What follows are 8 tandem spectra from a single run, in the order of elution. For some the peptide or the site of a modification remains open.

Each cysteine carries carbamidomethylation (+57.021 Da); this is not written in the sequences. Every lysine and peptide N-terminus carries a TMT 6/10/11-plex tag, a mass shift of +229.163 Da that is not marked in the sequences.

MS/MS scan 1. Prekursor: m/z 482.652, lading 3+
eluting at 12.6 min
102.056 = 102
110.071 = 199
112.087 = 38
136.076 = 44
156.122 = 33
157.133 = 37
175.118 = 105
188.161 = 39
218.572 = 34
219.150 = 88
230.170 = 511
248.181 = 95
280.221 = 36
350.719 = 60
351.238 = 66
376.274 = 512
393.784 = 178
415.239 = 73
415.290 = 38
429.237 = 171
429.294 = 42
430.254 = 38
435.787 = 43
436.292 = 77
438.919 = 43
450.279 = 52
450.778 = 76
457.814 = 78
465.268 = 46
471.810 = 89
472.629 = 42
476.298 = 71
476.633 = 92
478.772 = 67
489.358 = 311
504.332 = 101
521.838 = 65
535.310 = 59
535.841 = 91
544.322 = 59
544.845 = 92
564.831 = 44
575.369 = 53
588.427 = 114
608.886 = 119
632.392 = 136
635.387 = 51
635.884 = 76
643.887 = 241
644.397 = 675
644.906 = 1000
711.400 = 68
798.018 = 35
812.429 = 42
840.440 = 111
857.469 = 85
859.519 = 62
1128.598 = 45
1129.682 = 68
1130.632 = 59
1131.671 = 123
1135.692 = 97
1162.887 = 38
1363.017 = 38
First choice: KGGLGAQK
Match confidence: fairly high, 90%
Peaks accounted for: 376.274 (y(1)), 504.332 (y(2)), 575.369 (y(3)), 632.392 (y(4)), 859.519 (y(7)), 351.238 (b(3)²⁺), 436.292 (b(5)²⁺), 471.810 (b(6)²⁺), 535.841 (b(7)²⁺), 230.170 (intact tag)

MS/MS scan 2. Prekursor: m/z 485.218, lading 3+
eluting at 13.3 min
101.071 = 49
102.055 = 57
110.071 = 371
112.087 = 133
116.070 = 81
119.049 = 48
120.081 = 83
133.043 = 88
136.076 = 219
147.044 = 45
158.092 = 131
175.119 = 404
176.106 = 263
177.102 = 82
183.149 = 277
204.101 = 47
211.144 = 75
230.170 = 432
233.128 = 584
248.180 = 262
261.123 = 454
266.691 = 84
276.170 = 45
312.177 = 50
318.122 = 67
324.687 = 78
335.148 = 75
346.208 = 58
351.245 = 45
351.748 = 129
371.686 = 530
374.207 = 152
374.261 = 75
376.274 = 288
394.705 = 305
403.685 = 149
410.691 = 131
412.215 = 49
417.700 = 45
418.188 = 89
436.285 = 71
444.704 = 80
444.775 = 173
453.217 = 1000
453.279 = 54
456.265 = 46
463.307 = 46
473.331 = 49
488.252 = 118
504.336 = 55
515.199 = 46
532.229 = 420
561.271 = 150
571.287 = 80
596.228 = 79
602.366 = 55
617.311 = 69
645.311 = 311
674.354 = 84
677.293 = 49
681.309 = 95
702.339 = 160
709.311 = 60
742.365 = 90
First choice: unassigned

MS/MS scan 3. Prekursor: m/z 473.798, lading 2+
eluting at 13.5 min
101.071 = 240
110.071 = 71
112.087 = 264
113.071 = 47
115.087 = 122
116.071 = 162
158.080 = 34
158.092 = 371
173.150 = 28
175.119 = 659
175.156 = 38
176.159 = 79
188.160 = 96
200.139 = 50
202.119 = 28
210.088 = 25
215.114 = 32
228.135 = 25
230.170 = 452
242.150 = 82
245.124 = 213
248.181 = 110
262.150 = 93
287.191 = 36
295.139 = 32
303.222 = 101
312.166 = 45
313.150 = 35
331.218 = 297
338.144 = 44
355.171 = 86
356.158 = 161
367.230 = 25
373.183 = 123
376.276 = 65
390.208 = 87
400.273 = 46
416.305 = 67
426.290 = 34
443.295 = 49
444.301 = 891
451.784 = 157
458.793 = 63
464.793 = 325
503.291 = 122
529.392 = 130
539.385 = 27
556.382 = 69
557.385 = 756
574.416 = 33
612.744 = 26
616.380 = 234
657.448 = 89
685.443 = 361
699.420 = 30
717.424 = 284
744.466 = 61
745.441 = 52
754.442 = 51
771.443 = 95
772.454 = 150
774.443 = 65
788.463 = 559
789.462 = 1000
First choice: unidentified

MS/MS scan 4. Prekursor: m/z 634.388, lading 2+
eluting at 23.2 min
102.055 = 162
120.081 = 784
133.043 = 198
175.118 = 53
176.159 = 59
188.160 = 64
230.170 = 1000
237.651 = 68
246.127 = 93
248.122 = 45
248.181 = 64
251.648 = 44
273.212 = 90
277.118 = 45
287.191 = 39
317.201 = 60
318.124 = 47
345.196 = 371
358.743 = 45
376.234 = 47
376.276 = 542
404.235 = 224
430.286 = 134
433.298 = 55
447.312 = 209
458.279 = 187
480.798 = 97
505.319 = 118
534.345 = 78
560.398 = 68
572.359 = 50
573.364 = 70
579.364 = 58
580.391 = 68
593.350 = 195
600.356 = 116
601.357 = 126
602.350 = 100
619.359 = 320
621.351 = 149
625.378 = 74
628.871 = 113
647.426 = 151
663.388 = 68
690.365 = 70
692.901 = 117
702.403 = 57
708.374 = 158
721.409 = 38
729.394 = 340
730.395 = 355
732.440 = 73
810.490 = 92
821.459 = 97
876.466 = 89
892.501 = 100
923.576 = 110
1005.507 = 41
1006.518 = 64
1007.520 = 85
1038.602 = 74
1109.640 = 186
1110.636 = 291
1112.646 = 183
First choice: DLYSIAK
Match confidence: fairly high, 95%
Peaks accounted for: 376.276 (y(1)), 447.312 (y(2)), 560.398 (y(3)), 647.426 (y(4)), 810.490 (y(5)), 923.576 (y(6)), 345.196 (b(1)), 458.279 (b(2)), 621.351 (b(3)), 708.374 (b(4)), 821.459 (b(5)), 892.501 (b(6)), 690.365 (b(4)-H2O), 317.201 (a(1)), 430.286 (a(2)), 593.350 (a(3)), 625.378 (prec-H2O²⁺), 230.170 (intact tag)

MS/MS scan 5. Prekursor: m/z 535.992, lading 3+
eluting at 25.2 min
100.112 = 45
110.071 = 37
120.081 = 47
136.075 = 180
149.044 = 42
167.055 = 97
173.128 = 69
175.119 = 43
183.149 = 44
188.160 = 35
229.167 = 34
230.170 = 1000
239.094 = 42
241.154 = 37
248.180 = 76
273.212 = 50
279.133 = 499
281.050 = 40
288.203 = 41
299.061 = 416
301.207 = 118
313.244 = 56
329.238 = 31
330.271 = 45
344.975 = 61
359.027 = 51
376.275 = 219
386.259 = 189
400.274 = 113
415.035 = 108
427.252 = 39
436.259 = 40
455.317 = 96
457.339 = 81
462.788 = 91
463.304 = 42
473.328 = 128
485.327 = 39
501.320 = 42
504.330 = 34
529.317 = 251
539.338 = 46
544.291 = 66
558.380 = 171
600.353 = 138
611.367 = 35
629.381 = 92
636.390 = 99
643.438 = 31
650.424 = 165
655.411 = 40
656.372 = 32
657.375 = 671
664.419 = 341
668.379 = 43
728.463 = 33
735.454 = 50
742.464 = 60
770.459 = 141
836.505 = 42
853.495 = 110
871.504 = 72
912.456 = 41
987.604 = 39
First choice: VQATVPLEYK
Match confidence: medium, 80%
Peaks accounted for: 376.275 (y(1)), 539.338 (y(2)), 668.379 (y(3)), 329.238 (b(1)), 629.381 (b(4)), 611.367 (b(4)-H2O), 136.075 (Imm-Y), 230.170 (intact tag)

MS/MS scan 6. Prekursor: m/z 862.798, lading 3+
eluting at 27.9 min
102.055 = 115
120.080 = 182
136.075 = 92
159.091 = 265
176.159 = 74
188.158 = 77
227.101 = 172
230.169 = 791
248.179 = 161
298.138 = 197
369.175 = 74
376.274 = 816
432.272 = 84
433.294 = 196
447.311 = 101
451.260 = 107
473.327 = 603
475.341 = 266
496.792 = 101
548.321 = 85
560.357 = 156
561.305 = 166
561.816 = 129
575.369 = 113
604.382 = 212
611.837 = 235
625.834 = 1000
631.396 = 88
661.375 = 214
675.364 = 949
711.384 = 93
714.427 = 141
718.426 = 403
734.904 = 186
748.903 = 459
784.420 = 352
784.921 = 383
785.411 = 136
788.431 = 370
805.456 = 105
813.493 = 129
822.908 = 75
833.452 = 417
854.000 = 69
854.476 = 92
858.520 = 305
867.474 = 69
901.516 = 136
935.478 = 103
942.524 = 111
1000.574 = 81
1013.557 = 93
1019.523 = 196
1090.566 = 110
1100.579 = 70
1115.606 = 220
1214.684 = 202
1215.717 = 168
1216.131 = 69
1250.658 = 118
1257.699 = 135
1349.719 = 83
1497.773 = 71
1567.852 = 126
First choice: none found

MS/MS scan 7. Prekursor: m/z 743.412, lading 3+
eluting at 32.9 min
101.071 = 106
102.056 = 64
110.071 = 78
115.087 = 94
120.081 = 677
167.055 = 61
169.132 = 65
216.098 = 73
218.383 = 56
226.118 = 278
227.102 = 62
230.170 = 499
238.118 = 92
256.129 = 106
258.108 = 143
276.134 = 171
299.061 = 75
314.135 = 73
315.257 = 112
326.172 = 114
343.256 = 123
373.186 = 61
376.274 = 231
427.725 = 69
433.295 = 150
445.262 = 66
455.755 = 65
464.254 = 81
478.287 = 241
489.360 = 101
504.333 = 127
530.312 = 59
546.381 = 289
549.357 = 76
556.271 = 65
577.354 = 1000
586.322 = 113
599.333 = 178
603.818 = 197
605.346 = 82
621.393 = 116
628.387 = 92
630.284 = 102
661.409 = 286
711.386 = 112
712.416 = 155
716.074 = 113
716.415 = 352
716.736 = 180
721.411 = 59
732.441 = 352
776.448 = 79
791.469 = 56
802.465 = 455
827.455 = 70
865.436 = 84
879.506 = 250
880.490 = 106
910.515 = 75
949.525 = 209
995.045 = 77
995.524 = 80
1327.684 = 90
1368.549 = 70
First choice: not identified

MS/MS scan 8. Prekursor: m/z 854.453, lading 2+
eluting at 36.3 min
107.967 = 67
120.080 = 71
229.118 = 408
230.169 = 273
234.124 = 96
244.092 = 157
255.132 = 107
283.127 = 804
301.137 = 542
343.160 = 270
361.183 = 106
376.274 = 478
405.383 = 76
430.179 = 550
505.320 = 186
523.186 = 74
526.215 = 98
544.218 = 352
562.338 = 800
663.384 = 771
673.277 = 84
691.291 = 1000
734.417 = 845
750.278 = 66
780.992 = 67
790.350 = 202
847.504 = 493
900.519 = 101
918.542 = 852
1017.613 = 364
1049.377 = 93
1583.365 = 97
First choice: none found

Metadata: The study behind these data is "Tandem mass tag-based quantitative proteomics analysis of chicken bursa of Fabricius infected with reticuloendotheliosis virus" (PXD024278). Source species: Gallus gallus. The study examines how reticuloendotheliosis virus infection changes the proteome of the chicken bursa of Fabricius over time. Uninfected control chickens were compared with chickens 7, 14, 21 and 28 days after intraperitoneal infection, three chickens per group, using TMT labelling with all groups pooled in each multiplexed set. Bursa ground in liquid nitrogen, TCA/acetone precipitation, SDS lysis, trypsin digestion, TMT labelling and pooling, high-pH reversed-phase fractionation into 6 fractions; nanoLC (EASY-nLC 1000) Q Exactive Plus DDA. Sample conditions: strain: specific-pathogen-free chicken; material: bursa of Fabricius; fraction: 5. Cleavage enzyme: trypsin. Setup: Q Exactive Plus, HCD.